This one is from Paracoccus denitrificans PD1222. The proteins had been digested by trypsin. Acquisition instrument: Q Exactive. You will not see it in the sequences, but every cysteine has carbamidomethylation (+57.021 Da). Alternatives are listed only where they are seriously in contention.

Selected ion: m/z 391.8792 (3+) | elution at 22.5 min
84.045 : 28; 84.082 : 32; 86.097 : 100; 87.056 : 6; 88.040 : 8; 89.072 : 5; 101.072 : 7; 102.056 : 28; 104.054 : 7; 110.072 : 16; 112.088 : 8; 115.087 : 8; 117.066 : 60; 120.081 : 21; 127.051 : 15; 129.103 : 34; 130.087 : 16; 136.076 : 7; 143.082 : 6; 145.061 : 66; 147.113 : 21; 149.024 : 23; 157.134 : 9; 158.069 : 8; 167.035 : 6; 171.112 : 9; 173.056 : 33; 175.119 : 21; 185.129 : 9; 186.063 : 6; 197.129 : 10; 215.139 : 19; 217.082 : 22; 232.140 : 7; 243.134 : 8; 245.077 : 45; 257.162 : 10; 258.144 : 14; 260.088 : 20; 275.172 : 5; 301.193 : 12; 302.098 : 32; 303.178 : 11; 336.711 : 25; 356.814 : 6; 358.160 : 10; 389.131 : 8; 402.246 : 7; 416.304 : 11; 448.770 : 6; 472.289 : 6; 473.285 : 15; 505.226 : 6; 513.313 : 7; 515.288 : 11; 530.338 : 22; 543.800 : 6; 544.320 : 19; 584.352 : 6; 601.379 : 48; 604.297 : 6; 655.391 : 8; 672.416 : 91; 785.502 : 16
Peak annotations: 147.11: y1; 530.34: y4; 601.38: y5; 301.19: y5^2; 672.42: y6; 336.71: y6^2; 785.50: y7; 515.29: y9^2; 543.80: y10^2; 145.06: b2; 260.09: b3; 389.13: b4; 129.10: y1-H2O; 130.09: y1-NH3; 513.31: y4-NH3; 257.16: y4-NH3^2; 584.35: y5-NH3; 655.39: y6-NH3; 448.77: y8-H2O^2; 127.05: b2-H2O; 117.07: a2; 115.09: internal AA-CO; 143.08: internal AA; 157.13: internal IA-CO; 173.06: internal GD; 185.13: internal IA; 215.14: internal EI-CO; 217.08: internal DE-CO; 243.13: internal EI; 245.08: internal DE; 302.10: internal GDE; 358.16: internal DEI; 84.05: immonium E-H2O; 84.08: immonium K-NH3; 86.10: immonium L/I; 87.06: immonium N; 88.04: immonium D; 102.06: immonium E; 112.09: immonium R-NH3
Candidates:
1. SGDEIAANLRK (near certain)
Precursor mass error: +0.7 ppm; Explained intensity: 78%; Bonds covered: 8 of 10; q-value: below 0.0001; Neutral mass: 1172.616 Da